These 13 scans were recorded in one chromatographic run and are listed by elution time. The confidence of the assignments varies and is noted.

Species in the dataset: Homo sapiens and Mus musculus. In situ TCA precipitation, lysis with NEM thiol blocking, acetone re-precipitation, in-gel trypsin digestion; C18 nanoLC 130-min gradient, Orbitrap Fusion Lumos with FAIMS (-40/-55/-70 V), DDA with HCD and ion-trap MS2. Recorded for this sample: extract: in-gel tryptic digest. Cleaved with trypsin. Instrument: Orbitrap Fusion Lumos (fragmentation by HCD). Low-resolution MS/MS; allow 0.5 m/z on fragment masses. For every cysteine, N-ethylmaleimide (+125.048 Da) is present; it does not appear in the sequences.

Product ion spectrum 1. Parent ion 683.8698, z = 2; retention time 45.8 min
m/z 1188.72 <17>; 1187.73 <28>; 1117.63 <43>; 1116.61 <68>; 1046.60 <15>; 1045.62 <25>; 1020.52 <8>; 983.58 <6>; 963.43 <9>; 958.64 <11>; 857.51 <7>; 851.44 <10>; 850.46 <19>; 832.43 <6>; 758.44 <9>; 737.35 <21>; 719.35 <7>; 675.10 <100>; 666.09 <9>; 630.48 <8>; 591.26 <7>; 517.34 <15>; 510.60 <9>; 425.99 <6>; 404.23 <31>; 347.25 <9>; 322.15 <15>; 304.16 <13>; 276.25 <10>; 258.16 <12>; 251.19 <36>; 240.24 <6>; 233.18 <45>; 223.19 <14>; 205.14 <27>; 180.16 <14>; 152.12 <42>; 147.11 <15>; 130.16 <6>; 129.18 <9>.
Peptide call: [Acetyl]-HAASTVQILGAEK
Probability: 80%
Next best: other (prob. 20%)
Matched peaks: 147.11 (y(1)), 276.25 (y(2)), 347.25 (y(3)), 404.23 (y(4)), 517.34 (y(5)), 630.48 (y(6)), 758.44 (y(7)), 857.51 (y(8)), 958.64 (y(9)), 1045.62 (y(10)), 1116.61 (y(11)), 1187.73 (y(12)), 180.16 (b(1)), 251.19 (b(2)), 322.15 (b(3)), 737.35 (b(7)), 850.46 (b(8)), 425.99 (b(8) 2+), 963.43 (b(9)), 1020.52 (b(10)), 129.18 (y(1)-H2O), 258.16 (y(2)-H2O), 233.18 (b(2)-H2O), 304.16 (b(3)-H2O), 591.26 (b(6)-H2O), 719.35 (b(7)-H2O), 832.43 (b(8)-H2O), 152.12 (a(1)), 223.19 (a(2)), 675.10 (precursor-H2O 2+), 851.44 (b(8) isotope), 1046.60 (y(10) isotope), 1117.63 (y(11) isotope), 1188.72 (y(12) isotope)

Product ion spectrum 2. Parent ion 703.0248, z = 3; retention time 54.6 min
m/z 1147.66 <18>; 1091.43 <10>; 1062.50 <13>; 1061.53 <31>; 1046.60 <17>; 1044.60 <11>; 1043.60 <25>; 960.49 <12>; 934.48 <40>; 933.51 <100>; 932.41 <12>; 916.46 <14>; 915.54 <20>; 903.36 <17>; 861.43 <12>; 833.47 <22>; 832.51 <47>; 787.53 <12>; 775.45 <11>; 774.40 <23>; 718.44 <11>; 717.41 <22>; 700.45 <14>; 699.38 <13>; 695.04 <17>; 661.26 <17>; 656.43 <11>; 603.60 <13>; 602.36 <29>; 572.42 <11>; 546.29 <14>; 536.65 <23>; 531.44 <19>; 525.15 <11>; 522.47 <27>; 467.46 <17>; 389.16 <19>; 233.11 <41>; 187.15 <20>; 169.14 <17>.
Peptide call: M[Oxidation]IQDGKGDVTITN[Deamidated]DGATILK
Probability: 90%
Elemental formula: C88H151N23O34S
Matched peaks: 187.15 (y(3) 2+), 602.36 (y(6)), 717.41 (y(7)), 832.51 (y(8)), 933.51 (y(9)), 467.46 (y(9) 2+), 1046.60 (y(10)), 1147.66 (y(11)), 774.40 (y(15) 2+), 389.16 (b(3)), 861.43 (b(8)), 960.49 (b(9)), 1061.53 (b(10)), 531.44 (b(10) 2+), 699.38 (y(7)-H2O), 700.45 (y(7)-NH3), 522.47 (b(10)-H2O 2+), 233.11 (a(2)), 718.44 (y(7) isotope), 833.47 (y(8) isotope), 934.48 (y(9) isotope), 1062.50 (b(10) isotope)

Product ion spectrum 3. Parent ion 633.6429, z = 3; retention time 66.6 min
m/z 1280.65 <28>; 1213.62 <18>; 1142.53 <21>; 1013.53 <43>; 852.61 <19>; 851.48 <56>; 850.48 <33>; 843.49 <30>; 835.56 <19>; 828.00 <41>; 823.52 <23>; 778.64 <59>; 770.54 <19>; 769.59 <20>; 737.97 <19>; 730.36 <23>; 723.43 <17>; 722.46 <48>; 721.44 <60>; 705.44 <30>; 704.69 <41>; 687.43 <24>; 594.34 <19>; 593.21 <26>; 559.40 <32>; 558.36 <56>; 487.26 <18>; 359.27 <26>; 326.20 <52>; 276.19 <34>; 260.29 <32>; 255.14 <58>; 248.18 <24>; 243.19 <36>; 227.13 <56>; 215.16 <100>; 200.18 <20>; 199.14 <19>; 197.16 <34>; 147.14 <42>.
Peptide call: [Delta:H(2)C(2)]-VEAVNM[Oxidation]AEGIIHDTETK
Probability: 90%
Matched peaks: 147.14 (y(1)), 248.18 (y(2)), 593.21 (y(5)), 730.36 (y(6)), 843.49 (y(7)), 1013.53 (y(9)), 1142.53 (y(10)), 1213.62 (y(11)), 737.97 (y(13) 2+), 255.14 (b(2)), 326.20 (b(3)), 359.27 (y(3)-H2O), 227.13 (a(2))

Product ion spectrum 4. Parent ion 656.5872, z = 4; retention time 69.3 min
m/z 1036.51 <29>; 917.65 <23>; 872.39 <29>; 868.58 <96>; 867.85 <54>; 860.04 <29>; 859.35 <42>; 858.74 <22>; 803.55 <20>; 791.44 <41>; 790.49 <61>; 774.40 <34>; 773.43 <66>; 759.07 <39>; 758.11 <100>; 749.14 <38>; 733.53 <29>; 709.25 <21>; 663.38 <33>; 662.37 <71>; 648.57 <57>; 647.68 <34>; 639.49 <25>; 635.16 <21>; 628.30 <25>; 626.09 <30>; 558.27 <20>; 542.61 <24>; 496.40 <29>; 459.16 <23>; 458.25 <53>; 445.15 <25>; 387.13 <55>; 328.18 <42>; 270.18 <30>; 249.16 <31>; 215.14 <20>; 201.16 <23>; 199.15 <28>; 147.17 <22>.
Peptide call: [Acetyl]-VGAVDADKHHSLGGQYGVQGFPTIK
Probability: 35%
Next best: other (prob. 65%)
Matched peaks: 147.17 (y(1)), 458.25 (y(4)), 662.37 (y(6)), 790.49 (y(7)), 647.68 (y(12) 2+), 199.15 (b(2)), 270.18 (b(3)), 758.11 (b(15) 2+), 867.85 (b(17) 2+), 917.65 (b(18) 2+), 872.39 (y(8)-NH3), 628.30 (b(12)-NH3 2+ or b(12)-H2O 2+), 459.16 (y(4) isotope), 663.38 (y(6) isotope)

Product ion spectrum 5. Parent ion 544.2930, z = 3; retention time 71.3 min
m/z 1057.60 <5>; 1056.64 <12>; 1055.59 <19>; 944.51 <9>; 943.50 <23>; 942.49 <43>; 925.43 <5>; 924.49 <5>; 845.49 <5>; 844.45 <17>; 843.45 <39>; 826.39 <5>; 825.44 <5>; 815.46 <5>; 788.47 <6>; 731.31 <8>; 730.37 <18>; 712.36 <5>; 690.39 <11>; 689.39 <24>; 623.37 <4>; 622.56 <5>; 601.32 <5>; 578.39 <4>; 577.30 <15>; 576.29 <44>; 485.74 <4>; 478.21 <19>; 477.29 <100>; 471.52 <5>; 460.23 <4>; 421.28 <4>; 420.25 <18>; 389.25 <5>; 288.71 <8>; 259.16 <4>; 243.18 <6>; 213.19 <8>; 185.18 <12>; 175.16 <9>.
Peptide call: [Acetyl]-KSDIDEIVLVGGSTR
Probability: 75%
Next best: other (prob. 25%)
Matched peaks: 175.16 (y(1)), 420.25 (y(4)), 477.29 (y(5)), 576.29 (y(6)), 288.71 (y(6) 2+), 689.39 (y(7)), 788.47 (y(8)), 601.32 (b(5)), 730.37 (b(6)), 843.45 (b(7)), 942.49 (b(8)), 1055.59 (b(9)), 259.16 (y(2)-NH3), 460.23 (y(5)-NH3), 712.36 (b(6)-H2O), 825.44 (b(7)-H2O), 924.49 (b(8)-H2O), 925.43 (b(8)-NH3), 421.28 (y(4) isotope), 478.21 (y(5) isotope), 577.30 (y(6) isotope), 690.39 (y(7) isotope), 731.31 (b(6) isotope), 844.45 (b(7) isotope), 943.50 (b(8) isotope), 1056.64 (b(9) isotope)

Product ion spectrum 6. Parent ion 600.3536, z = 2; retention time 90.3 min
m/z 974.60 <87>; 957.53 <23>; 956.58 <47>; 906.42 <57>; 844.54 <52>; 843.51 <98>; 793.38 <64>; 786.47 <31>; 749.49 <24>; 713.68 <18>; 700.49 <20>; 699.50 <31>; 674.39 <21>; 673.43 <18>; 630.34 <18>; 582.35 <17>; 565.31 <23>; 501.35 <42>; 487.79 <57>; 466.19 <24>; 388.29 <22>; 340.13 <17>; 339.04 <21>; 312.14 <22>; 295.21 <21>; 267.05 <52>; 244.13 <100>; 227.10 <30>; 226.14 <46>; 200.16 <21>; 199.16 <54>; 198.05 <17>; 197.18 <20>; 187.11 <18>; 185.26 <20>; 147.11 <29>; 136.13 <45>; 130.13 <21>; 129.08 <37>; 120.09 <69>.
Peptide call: [Acetyl]-SNLGSVVLQLK
Probability: 45%
Next best: other (prob. 55%)
Matched peaks: 147.11 (y(1)), 388.29 (y(3)), 501.35 (y(4)), 699.50 (y(6)), 786.47 (y(7)), 843.51 (y(8)), 956.58 (y(9)), 244.13 (b(2)), 129.08 (y(1)-H2O), 226.14 (b(2)-H2O), 339.04 (b(3)-H2O), 582.35 (b(6)-H2O), 844.54 (y(8) isotope), 957.53 (y(9) isotope)

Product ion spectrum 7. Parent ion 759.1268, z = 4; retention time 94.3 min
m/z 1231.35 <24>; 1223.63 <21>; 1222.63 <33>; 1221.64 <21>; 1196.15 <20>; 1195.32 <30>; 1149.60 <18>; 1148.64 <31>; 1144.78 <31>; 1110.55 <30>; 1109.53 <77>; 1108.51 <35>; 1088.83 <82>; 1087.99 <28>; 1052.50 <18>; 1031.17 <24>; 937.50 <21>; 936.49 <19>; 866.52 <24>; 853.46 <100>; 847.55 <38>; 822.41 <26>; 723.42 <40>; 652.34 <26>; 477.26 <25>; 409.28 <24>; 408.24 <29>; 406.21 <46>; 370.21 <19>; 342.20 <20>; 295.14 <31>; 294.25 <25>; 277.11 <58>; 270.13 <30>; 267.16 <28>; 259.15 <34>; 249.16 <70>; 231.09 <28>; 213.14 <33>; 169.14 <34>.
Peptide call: [Acetyl]-SFEAPATINSASLHPEKEFLVAGGEDFK
Probability: 40%
Next best: other (prob. 60%)
Matched peaks: 294.25 (y(2)), 409.28 (y(3)), 652.34 (y(6)), 723.42 (y(7)), 822.41 (y(8)), 1031.17 (y(19) 2+), 1087.99 (y(20) 2+), 1144.78 (y(21) 2+), 1195.32 (y(22) 2+), 853.46 (y(24) 3+), 277.11 (b(2)), 406.21 (b(3)), 477.26 (b(4)), 1221.64 (y(23)-H2O 2+), 259.15 (b(2)-H2O), 249.16 (a(2))

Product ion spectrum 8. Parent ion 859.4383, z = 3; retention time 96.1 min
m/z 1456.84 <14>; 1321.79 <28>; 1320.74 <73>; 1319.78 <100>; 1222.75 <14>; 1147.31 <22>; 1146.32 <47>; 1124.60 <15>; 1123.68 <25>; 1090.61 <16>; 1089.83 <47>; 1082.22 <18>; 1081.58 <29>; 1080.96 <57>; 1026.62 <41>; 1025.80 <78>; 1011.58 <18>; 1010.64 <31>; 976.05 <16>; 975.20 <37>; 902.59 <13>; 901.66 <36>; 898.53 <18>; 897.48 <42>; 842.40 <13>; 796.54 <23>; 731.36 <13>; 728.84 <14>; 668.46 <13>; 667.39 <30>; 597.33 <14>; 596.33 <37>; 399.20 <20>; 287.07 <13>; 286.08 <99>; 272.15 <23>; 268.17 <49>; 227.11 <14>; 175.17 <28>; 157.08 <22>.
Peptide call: [Acetyl]-DQLQTFSEEHPVLLTEAPLNPR
Probability: 65%
Next best: other (prob. 35%)
Matched peaks: 175.17 (y(1)), 272.15 (y(2)), 596.33 (y(5)), 667.39 (y(6)), 796.54 (y(7)), 897.48 (y(8)), 1010.64 (y(9)), 1123.68 (y(10)), 1222.75 (y(11)), 1319.78 (y(12)), 1456.84 (y(13)), 728.84 (y(13) 2+), 901.66 (y(16) 2+), 975.20 (y(17) 2+), 1025.80 (y(18) 2+), 1089.83 (y(19) 2+), 1146.32 (y(20) 2+), 286.08 (b(2)), 399.20 (b(3)), 157.08 (y(1)-H2O), 268.17 (b(2)-H2O), 597.33 (y(5) isotope), 668.46 (y(6) isotope), 898.53 (y(8) isotope), 1011.58 (y(9) isotope), 1124.60 (y(10) isotope), 1320.74 (y(12) isotope)

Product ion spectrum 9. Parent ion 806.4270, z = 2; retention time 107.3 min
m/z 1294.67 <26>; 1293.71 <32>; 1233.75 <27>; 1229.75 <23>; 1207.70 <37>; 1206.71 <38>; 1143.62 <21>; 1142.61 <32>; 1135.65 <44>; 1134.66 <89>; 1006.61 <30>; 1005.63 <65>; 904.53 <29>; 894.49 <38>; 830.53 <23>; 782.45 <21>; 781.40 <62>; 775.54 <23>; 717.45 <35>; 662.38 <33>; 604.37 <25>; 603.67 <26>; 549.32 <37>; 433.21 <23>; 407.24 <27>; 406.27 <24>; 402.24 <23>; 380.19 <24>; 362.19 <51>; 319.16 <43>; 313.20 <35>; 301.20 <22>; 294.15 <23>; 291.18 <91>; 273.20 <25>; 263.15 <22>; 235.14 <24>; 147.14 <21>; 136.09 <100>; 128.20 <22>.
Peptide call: [Acetyl]-LYSPSQIGAFVLM[Oxidation]K
Probability: 80%
Next best: other (prob. 20%)
Matched peaks: 147.14 (y(1)), 294.15 (y(2)), 407.24 (y(3)), 781.40 (y(7)), 894.49 (y(8)), 1206.71 (y(11)), 1293.71 (y(12)), 319.16 (b(2)), 406.27 (b(3)), 301.20 (b(2)-H2O), 128.20 (a(1)), 291.18 (a(2)), 136.09 (immonium Y), 782.45 (y(7) isotope), 1294.67 (y(12) isotope)

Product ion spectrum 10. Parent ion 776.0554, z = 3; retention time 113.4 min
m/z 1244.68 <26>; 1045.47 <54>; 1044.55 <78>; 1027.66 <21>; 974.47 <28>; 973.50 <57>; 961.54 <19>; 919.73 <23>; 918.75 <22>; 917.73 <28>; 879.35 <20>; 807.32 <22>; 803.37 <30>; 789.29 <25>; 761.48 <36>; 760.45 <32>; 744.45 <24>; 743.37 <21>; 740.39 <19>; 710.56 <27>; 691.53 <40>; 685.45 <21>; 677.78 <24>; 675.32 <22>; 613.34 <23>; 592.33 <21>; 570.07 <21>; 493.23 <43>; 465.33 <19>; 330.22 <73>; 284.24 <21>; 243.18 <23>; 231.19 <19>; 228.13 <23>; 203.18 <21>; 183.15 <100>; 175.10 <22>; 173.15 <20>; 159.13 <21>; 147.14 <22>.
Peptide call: [Delta:H(2)C(2)]-VGFYVNTFQSIAGLEENFHK
Probability: 90%
Matched peaks: 147.14 (y(1)), 284.24 (y(2)), 803.37 (y(6)), 973.50 (y(8)), 1044.55 (y(9)), 1244.68 (y(11)), 760.45 (y(13) 2+), 917.73 (y(16) 2+), 183.15 (b(2)), 330.22 (b(3)), 493.23 (b(4)), 592.33 (b(5)), 807.32 (b(7)), 677.78 (b(12) 2+ or y(12)-H2O 2+), 974.47 (y(8) isotope), 1045.47 (y(9) isotope)

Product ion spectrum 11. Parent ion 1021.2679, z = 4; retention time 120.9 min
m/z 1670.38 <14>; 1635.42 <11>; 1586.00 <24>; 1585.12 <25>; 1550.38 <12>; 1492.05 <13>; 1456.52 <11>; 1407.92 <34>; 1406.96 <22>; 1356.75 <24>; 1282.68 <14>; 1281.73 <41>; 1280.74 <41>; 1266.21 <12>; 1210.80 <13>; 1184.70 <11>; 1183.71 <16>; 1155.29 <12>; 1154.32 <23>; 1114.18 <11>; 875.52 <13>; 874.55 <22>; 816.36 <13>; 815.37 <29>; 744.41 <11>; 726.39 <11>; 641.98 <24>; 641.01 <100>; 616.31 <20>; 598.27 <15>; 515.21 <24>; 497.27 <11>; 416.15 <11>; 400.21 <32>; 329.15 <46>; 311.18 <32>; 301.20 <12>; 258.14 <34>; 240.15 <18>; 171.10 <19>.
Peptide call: [Delta:H(2)C(2)]-SGSAADTQAVADAVTYQLGFHSIELNEPPLVHTAASLFK
Probability: 40%
Next best: other (prob. 60%)
Matched peaks: 874.55 (y(8)), 1183.71 (y(11)), 1280.74 (y(12)), 641.01 (y(12) 2+), 1154.32 (y(21) 2+), 1210.80 (y(22) 2+), 1406.96 (y(25) 2+), 1456.52 (y(26) 2+), 1492.05 (y(27) 2+), 1585.12 (y(29) 2+), 171.10 (b(2)), 258.14 (b(3)), 329.15 (b(4)), 400.21 (b(5)), 515.21 (b(6)), 616.31 (b(7)), 744.41 (b(8)), 815.37 (b(9)), 240.15 (b(3)-H2O), 311.18 (b(4)-H2O), 497.27 (b(6)-H2O), 598.27 (b(7)-H2O), 726.39 (b(8)-H2O), 301.20 (a(4)), 816.36 (b(9) isotope), 875.52 (y(8) isotope), 1184.70 (y(11) isotope), 1281.73 (y(12) isotope)

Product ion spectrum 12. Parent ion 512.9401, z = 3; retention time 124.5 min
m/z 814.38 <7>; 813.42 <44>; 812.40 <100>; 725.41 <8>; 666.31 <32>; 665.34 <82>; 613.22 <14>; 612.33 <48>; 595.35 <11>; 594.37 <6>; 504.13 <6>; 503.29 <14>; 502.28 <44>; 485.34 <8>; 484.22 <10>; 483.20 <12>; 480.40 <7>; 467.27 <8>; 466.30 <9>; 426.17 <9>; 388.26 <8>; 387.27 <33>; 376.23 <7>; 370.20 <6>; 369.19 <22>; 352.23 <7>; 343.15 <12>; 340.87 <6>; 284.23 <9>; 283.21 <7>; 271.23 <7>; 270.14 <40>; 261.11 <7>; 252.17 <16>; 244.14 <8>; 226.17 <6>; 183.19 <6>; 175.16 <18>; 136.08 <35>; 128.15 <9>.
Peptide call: [Acetyl]-INVNEIFYDLVR
Probability: 85%
Next best: other (prob. 15%)
Elemental formula: C71H109N17O21
Matched peaks: 175.16 (y(1)), 387.27 (y(3)), 502.28 (y(4)), 665.34 (y(5)), 812.40 (y(6)), 270.14 (b(2)), 369.19 (b(3)), 483.20 (b(4)), 612.33 (b(5)), 725.41 (b(6)), 352.23 (b(3)-NH3), 466.30 (b(4)-NH3), 594.37 (b(5)-H2O), 595.35 (b(5)-NH3), 128.15 (a(1)), 136.08 (immonium Y), 388.26 (y(3) isotope), 503.29 (y(4) isotope), 613.22 (b(5) isotope), 666.31 (y(5) isotope), 813.42 (y(6) isotope)

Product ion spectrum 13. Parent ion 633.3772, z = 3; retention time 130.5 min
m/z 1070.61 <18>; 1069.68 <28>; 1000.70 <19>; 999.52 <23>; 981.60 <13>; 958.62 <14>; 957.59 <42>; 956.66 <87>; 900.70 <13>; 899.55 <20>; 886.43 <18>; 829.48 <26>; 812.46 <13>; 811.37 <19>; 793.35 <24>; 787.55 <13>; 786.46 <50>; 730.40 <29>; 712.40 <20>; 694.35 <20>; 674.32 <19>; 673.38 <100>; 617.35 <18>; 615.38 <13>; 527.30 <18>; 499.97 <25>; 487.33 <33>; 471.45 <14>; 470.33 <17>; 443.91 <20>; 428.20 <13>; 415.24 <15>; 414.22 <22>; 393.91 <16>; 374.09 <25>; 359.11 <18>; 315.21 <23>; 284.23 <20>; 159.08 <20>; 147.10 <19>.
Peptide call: no reliable match